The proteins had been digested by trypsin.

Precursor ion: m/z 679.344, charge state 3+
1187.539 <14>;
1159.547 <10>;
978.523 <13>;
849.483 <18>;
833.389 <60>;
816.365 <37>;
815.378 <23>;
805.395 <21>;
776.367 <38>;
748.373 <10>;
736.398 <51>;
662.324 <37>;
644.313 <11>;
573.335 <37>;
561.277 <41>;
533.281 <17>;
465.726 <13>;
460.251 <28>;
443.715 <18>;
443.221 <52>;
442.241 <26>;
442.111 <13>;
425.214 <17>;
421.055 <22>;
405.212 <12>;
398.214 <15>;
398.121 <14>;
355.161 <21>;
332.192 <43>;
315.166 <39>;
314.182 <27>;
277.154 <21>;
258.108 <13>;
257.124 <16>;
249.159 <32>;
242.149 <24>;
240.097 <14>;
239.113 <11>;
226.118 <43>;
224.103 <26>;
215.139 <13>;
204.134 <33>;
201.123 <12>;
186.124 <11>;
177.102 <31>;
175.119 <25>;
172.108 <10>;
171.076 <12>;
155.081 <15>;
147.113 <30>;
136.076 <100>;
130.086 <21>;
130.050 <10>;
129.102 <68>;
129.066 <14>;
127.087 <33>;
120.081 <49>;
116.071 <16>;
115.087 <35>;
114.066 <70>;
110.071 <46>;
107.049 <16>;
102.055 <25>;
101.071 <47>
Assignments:
| m/z | ion |
|---|---|
| 147.113 | y1 |
| 204.134 | y2 |
| 332.192 | y3 |
| 460.251 | y4 |
| 573.335 | y5 |
| 736.398 | y6 |
| 849.483 | y7 |
| 978.523 | y8 |
| 398.214 | b3 |
| 561.277 | b4 |
| 662.324 | b5 |
| 776.367 | b6 |
| 833.389 | b7 |
| 465.726 | b8(2+) |
| 1187.539 | b10 |
| 129.102 | y1-18 |
| 130.086 | y1-17 |
| 186.124 | y2-18 |
| 314.182 | y3-18 |
| 315.166 | y3-17 |
| 442.241 | y4-18 |
| 443.221 | y4-17 |
| 644.313 | b5-18 |
| 815.378 | b7-18 |
| 816.365 | b7-17 |
| 533.281 | a4 |
| 748.373 | a6 |
| 805.395 | a7 |
| 1159.547 | a10 |
| 127.087 | int. GP-28 |
| 155.081 | int. GP |
| 226.118 | int. PQ |
| 240.097 | int. QE-18 |
| 242.149 | int. IQ |
| 249.159 | int. IY-28 |
| 257.124 | int. QQ |
| 258.108 | int. QE |
| 277.154 | int. IY |
| 355.161 | int. PQE |
| 405.212 | int. YIQ |
| 101.071 | imm(Q) |
| 102.055 | imm(E) |
| 136.076 | imm(Y) |
Sequences that fit:
1. (cam)-RPSYTNGPQEIYIQQGK (0.70)
2. something else (0.30)